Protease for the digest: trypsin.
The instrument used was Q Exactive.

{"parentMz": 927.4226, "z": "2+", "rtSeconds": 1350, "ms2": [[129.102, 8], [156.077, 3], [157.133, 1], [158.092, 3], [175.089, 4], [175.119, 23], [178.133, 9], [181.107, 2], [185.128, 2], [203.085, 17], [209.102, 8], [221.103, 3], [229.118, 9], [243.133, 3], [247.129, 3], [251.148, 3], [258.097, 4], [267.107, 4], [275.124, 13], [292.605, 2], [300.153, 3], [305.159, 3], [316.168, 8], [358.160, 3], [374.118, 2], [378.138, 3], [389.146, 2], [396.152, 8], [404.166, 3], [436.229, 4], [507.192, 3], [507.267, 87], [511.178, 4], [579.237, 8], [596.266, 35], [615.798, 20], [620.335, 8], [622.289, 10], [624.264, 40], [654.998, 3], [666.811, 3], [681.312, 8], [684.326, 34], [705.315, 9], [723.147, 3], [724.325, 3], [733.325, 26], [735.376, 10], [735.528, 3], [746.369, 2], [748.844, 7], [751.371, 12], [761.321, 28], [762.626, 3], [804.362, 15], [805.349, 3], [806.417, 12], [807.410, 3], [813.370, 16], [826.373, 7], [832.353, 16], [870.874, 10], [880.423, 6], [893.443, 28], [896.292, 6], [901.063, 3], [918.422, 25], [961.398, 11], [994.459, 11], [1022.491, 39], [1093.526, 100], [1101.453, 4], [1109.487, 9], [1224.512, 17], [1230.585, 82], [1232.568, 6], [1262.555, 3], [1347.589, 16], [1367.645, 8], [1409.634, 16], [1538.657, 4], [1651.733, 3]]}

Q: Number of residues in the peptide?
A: It has 17 residues.

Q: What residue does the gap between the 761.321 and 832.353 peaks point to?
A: Spacing 71.032 -> alanine (A), residue mass 71.037.

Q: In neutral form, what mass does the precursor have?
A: 1852.831 Da, i.e. (m/z − 1.00728) × 2.

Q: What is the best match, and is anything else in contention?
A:
#1 IDEEHHAESALDAGGFR (99%)

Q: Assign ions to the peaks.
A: 1093.53 is y11, 507.27 is y5, 1230.59 is y12, 624.26 is b5, 1022.49 is y10, 596.27 is a5, 684.33 is y13++, 761.32 is b6, 893.44 is y9, 733.33 is a6, 918.42 is parent-H2O++, 175.12 is y1, 615.80 is y12++, 832.35 is b7, 813.37 is y15++, 1347.59 is b12, 804.36 is y15-H2O++, 275.12 is internal-HH, 806.42 is y8, 961.40 is b8, 622.29 is y6, 870.87 is y16++, 735.38 is y7, 229.12 is b2, 1367.65 is y13, 209.10 is internal-HA, 396.15 is internal-EEH, 748.84 is y14++, 1232.57 is b11, 436.23 is y4, 511.18 is internal-DEEH, 267.11 is internal-EH, 1101.45 is b10-H2O, 305.16 is y2-NH3, 158.09 is y1-NH3, 247.13 is internal-HH-CO, 378.14 is internal-EEH-H2O, 358.16 is b3, 300.15 is internal-ALD, 404.17 is internal-EHH, 374.12 is internal-DEE, 185.13 is internal-AL, 181.11 is internal-HA-CO, 157.13 is internal-AL-CO

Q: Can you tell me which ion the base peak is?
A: The ion at m/z 1093.526 is y11, corresponding to the last 11 residues (AESALDAGGFR), charge 1+.